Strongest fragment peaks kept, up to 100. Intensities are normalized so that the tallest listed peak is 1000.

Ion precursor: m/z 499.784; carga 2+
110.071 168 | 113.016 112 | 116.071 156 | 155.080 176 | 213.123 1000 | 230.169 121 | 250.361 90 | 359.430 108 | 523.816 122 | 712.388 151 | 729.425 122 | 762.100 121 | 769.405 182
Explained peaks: 116.071 y1 +P; 213.123 y2 +P; 729.425 b4; 712.388 b4-NH3; 769.405 b5-NH3; 155.080 int. GP; 230.169 whole tag
Call: [TMT6plex]-RSQQGPP - very high, 98%
Monoisotopic mass: 997.5508 Da
Explained intensity: 73%
Cleavages seen: 3 of 6
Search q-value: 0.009
Protein: Dual specificity mitogen-activated protein kinase kinase 5 (MAP2K5, Q13163)
Organism: Homo sapiens
Observed mass: 997.553 Da
Residues whose order the peaks leave open: R1-Q4

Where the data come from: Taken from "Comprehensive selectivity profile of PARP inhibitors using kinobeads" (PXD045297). The sample is from Homo sapiens. Recorded for this sample: material: lysate mix of HEK293, K-562, HepG2 cells and placenta; method: kinobeads pull-down, TMT labelled. Digest: trypsin.